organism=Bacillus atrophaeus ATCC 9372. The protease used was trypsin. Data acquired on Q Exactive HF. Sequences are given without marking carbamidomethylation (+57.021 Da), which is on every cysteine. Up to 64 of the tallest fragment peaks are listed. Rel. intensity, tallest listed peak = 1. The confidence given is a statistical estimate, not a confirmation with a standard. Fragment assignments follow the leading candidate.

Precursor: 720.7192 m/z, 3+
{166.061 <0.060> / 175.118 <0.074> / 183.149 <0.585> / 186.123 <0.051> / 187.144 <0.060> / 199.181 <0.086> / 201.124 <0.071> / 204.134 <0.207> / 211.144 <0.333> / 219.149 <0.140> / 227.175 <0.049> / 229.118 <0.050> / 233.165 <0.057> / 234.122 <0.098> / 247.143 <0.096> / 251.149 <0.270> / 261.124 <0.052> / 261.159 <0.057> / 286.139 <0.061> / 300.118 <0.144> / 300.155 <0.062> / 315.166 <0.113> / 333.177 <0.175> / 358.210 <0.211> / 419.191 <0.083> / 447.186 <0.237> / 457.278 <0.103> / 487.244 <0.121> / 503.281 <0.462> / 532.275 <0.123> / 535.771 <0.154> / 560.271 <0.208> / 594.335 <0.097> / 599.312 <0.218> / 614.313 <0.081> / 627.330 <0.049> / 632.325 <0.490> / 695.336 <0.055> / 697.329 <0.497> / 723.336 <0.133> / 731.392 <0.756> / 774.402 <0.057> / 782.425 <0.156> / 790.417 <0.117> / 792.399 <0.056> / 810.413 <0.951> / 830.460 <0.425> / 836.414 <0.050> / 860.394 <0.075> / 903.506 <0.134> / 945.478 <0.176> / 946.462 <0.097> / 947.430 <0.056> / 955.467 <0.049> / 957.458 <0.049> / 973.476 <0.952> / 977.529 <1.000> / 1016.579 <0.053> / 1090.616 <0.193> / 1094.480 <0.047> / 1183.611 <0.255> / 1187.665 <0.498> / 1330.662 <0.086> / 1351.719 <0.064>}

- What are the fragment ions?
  [(204.134, "y2"), (333.177, "y3"), (503.281, "y5"), (632.325, "y6"), (731.392, "y7"), (830.460, "y8"), (977.529, "y9"), (1090.616, "y10"), (1187.665, "y11"), (594.335, "y11 2+"), (251.149, "b2"), (697.329, "b6"), (810.413, "b7"), (973.476, "b8"), (487.244, "b8 2+"), (535.771, "b9 2+"), (1183.611, "b10"), (186.123, "y2-H2O"), (315.166, "y3-H2O"), (614.313, "y6-H2O"), (792.399, "b7-H2O"), (955.467, "b8-H2O"), (945.478, "a8"), (183.149, "internal PI-CO"), (201.124, "internal VE-CO"), (211.144, "internal PI"), (219.149, "internal FV-CO"), (229.118, "internal VE"), (233.165, "internal FI-CO"), (247.143, "internal FV"), (261.124, "internal YP"), (261.159, "internal FI"), (286.139, "internal VEG"), (300.118, "internal PSD"), (300.155, "internal EGL"), (358.210, "internal PIF"), (447.186, "internal PSDF"), (457.278, "internal PIFV"), (560.271, "internal PSDFI"), (723.336, "internal PSDFIY")]

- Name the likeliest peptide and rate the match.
  LHPSDFIYPIFVVEGLEGK, very high, 99%